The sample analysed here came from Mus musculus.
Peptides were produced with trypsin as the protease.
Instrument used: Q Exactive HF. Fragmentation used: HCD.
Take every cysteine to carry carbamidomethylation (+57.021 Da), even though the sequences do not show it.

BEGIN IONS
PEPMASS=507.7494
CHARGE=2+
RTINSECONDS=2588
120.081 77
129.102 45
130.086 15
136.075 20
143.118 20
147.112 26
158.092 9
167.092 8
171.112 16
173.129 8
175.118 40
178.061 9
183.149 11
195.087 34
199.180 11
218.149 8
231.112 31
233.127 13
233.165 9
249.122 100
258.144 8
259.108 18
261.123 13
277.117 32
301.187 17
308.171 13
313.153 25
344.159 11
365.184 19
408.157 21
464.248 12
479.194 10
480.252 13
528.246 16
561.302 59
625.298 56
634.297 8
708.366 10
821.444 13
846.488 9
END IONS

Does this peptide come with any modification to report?
Yes. To report: oxidation on M6.

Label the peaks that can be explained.
249.122 (a2), 120.081 (immonium F), 561.302 (y5-CH4SO), 625.298 (y5), 129.102 (y1-H2O), 277.117 (b2), 147.112 (y1), 313.153 (y5^2+), 408.157 (int(PYM(ox))), 136.075 (immonium Y), 365.184 (y3), 259.108 (b2-H2O), 301.187 (y3-CH4SO), 528.246 (y4), 130.086 (y1-NH3), 233.127 (int(PY-CO)), 261.123 (int(PY)), 464.248 (y4-CH4SO), 479.194 (int(PYM(ox)A)), 218.149 (y2)

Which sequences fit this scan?
EFIPYM(ox)AK, 0.99

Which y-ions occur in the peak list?
y1, y2, y3, y4 and y5.